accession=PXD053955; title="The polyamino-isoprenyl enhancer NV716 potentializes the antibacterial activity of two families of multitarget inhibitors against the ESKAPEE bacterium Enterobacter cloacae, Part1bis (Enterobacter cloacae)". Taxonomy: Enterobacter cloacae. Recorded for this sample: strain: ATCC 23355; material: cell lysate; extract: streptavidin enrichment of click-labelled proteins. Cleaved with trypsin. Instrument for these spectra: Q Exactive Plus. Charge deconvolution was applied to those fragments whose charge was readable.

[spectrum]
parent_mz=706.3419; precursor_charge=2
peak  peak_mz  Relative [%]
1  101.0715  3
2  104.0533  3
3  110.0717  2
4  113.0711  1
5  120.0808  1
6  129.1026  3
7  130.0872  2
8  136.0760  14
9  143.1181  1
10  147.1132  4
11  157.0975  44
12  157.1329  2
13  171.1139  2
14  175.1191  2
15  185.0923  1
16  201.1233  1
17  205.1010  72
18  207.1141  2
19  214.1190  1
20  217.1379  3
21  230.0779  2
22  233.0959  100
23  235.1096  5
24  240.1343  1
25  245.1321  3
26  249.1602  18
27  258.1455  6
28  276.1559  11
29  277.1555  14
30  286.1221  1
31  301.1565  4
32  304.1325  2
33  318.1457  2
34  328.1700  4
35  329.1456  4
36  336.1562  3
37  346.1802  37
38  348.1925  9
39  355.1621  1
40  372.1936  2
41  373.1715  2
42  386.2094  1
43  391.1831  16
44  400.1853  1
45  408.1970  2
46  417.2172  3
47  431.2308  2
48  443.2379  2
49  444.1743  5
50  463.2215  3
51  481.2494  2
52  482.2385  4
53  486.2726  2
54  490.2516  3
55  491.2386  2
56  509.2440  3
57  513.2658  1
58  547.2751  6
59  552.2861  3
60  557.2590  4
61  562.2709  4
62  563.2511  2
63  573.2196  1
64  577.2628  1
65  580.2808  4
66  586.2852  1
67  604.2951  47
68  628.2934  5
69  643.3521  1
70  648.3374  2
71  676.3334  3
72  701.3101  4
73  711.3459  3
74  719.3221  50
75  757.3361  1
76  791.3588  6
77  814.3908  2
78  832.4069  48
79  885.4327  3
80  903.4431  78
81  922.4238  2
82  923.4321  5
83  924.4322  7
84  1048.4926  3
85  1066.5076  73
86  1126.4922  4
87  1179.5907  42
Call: TMLYAIN(+0.98)GGVDEK
Chance of being right: 0.99
Other contenders: none found
Mods: deamidation on N7
Chemical formula: C61H98N14O22S
Precursor error: -0.6 ppm
Bond coverage: 11 of 12
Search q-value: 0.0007
Measured neutral mass: 1410.669 Da
Stretches of unproven order: T1-M2
Explained peaks:
104.0533  immonium M
129.1026  y1-H2O
130.0872  y1-NH3
136.0760  immonium Y
147.1132  y1
157.0975  internal GV
205.1010  a2
207.1141  internal YA-CO
214.1190  internal GGV
217.1379  internal ML-CO
230.0779  internal N(+0.98)GG
233.0959  b2
235.1096  internal YA
245.1321  internal ML
249.1602  internal LY-CO
258.1455  y2-H2O
276.1559  y2
277.1555  internal LY
328.1700  b3-H2O
329.1456  internal N(+0.98)GGV
346.1802  b3
348.1925  internal LYA
373.1715  y3-H2O
391.1831  y3
408.1970  y8-NH3++
463.2215  internal YAIN(+0.98)
481.2494  a4
490.2516  y4
491.2386  b4-H2O
509.2440  b4
547.2751  y5
552.2861  a5
562.2709  b5-H2O
580.2808  b5
586.2852  y6-H2O
604.2951  y6
701.3101  y7-H2O
719.3221  y7
791.3588  b7-NH3
814.3908  y8-H2O
832.4069  y8
885.4327  y9-H2O
903.4431  y9
1048.4926  y10-H2O
1066.5076  y10
1179.5907  y11